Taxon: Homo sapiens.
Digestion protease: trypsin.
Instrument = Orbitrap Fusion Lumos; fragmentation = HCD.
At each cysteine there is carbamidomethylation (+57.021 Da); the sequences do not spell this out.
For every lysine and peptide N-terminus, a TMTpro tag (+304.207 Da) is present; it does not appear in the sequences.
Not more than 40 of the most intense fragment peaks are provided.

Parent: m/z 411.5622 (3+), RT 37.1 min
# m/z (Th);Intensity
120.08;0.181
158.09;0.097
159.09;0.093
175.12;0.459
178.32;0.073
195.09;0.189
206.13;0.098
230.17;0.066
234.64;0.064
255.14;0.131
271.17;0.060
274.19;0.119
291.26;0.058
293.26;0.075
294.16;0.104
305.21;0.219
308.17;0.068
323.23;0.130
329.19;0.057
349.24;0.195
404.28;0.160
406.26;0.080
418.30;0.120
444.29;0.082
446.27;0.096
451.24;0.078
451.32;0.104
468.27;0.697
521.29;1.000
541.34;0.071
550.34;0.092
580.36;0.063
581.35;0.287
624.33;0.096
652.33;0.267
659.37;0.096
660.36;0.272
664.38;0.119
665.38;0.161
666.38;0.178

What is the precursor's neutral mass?
1231.665 Da, from (m/z − 1.00728) × 3.

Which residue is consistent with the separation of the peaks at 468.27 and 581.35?
A residue mass of 113.08, that of leucine or isoleucine (L/I), matches the observed gap of 113.08.

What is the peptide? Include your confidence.
TDMLGHVR
How sure: firm

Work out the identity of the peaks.
158.09 -> y1-NH3, 175.12 -> y1, 195.09 -> int(GH), 206.13 -> y3++, 234.64 -> y4++, 274.19 -> y2, 294.16 -> int(GHV), 305.21 -> whole tag, 308.17 -> int(LGH), 406.26 -> b1, 451.24 -> y4-NH3, 468.27 -> y4, 521.29 -> b2, 581.35 -> y5, 624.33 -> a3, 652.33 -> b3

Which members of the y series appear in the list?
y1, y2, y3, y4 and y5.

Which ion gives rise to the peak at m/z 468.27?
m/z 468.27 is labelled y4, which refers to the last 4 residues (GHVR), charge 1+.

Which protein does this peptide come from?
tRNA (guanine(27)-N(2))-dimethyltransferase (TRMT1L, Q7Z2T5), residues 197 to 204.

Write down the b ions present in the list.
b1, b2 and b3.